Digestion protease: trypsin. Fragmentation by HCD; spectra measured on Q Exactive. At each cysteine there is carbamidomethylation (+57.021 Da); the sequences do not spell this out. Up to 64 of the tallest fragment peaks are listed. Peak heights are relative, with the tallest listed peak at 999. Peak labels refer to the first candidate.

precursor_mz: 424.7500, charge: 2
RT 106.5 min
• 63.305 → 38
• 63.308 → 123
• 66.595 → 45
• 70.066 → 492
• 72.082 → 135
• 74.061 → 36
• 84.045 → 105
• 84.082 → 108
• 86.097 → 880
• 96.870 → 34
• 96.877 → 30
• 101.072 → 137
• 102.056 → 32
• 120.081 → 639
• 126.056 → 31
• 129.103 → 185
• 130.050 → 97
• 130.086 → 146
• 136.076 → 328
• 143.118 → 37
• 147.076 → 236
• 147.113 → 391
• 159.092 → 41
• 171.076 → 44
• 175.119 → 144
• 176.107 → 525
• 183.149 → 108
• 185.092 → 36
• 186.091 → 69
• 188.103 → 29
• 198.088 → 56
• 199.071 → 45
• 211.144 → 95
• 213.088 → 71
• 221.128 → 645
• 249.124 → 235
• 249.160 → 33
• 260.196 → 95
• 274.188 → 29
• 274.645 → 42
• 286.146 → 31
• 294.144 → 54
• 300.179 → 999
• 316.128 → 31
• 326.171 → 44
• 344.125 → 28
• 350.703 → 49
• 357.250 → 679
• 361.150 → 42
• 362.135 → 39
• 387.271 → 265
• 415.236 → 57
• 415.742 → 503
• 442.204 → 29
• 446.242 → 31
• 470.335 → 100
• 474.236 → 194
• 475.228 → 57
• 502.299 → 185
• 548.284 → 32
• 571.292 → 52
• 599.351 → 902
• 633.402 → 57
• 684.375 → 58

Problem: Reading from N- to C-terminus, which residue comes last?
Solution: Lysine (K)

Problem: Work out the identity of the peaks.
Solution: y1 +K (147.11) | y2 +L (260.20) | y3 +P (357.25) | y4 +L (470.34) | y5 +Y (633.40) | y1-H2O (129.10) | y1-NH3 (130.09) | b2-H2O (198.09) | b2-NH3 (199.07) | b3-H2O (361.15) | b3-NH3 (362.14) | b4-H2O (474.24) | b5-H2O (571.29) | b6-H2O (684.38) | a1 (101.07) | a2 (188.10) | precursor-H2O^2 (415.74) | immonium P (70.07) | immonium Q-NH3 (84.05) | immonium K-NH3 (84.08) | immonium L/I (86.10) | immonium Y (136.08)

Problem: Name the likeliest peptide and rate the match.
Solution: QSYLPLK
Probability: 0.99

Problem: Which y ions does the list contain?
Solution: y1, y2, y3, y4 and y5.

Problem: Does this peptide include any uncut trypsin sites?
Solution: The peptide contains none.

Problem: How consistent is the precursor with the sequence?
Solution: Calculated m/z: 424.7475; error: +6.0 ppm.